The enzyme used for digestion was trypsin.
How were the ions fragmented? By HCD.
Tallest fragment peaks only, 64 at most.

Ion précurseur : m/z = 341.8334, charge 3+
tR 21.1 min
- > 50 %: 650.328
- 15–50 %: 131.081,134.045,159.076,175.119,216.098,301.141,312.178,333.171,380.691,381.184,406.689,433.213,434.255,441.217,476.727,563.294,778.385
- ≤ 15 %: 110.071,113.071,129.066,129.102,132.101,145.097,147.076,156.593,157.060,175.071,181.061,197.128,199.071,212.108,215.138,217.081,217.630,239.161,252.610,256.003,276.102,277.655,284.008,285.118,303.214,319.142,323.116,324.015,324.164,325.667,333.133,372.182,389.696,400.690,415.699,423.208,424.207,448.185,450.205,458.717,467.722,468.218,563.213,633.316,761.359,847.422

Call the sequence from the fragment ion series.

From precursor m/z 341.8334 and charge 3+, the neutral mass comes to 1022.478 Da.

Here is the y series, read from the C-terminus and starting from water plus a proton (19.018):
y1 175.119: +156.101 = R
y2 303.214: +128.095 = K
y3 434.255: +131.041 = M
y4 563.294: +129.039 = E
y5 650.328: +87.034 = S
y6 778.385: +128.057 = Q
Beyond the last y ion, up to the whole peptide (MH+): 245.10 = a gap consistent with M + N

Result: [245.10 Da]QSEMKR, incomplete where a mass is shown.

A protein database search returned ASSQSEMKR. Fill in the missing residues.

245.10 = ASS (calculated 245.101)
Whole peptide: calculated 1022.481 Da, measured 1022.478.

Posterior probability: 0.99
Peak annotations: 131.081 a2; 147.076 SS-CO internal; 157.060 SS-H2O internal; 159.076 b2; 175.071 SS internal; 175.119 y1; 199.071 SE-H2O internal; 216.098 SQ internal; 217.081 SE internal; 217.630 y3++; 303.214 y2; 325.667 y5++; 380.691 y6-H2O++; 381.184 y6-NH3++; 389.696 y6++; 424.207 y7-H2O++; 433.213 y7++; 434.255 y3; 467.722 y8-H2O++; 468.218 y8-NH3++; 476.727 y8++; 563.294 y4; 650.328 y5; 761.359 y6-NH3; 778.385 y6